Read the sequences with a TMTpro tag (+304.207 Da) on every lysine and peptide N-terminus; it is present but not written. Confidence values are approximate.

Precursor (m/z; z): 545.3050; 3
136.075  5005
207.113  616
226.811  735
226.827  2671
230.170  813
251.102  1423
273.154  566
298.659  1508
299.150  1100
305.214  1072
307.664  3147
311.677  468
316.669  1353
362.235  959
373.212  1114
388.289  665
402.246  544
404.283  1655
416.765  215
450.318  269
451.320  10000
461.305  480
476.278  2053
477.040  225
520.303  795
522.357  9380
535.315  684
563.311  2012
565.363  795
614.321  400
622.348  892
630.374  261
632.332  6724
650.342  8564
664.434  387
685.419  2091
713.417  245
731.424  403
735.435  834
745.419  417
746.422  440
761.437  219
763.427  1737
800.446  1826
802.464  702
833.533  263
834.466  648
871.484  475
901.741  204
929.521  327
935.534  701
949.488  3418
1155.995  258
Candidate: GNSSLADYAK
Conf.: 0.99
Molecular formula: C59[13C]14H118N14[15N]4O23
Calculated monoisotopic mass: 1632.8968 Da
Error: -2.2 ppm
Share of listed intensity explained: 69%
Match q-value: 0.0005
Order not fixed by the main ion series: none
Peak identities:
136.075  5005 (Y immonium)
207.113  616 (?)
226.811  735 (?)
226.827  2671 (?)
230.170  813 (?)
251.102  1423 (?)
273.154  566 (?)
298.659  1508 (?)
299.150  1100 (?)
305.214  1072 (cleaved tag)
307.664  3147 (?)
311.677  468 (?)
316.669  1353 (?)
362.235  959 (b1)
373.212  1114 (?)
388.289  665 (?)
402.246  544 (?)
404.283  1655 (?)
416.765  215 (?)
450.318  269 (?)
451.320  10000 (y1)
461.305  480 (?)
476.278  2053 (b2)
477.040  225 (?)
520.303  795 (?)
522.357  9380 (y2)
535.315  684 (a3)
563.311  2012 (b3)
565.363  795 (?)
614.321  400 (?)
622.348  892 (a4)
630.374  261 (?)
632.332  6724 (b4-H2O)
650.342  8564 (b4)
664.434  387 (?)
685.419  2091 (y3)
713.417  245 (?)
731.424  403 (?)
735.435  834 (a5)
745.419  417 (b5-H2O)
746.422  440 (?)
761.437  219 (?)
763.427  1737 (b5)
800.446  1826 (y4)
802.464  702 (?)
833.533  263 (?)
834.466  648 (b6)
871.484  475 (y5)
901.741  204 (?)
929.521  327 (?)
935.534  701 (?)
949.488  3418 (b7)
1155.995  258 (?)

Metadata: Digestion was done with trypsin. Instrument of acquisition: Orbitrap Fusion Lumos.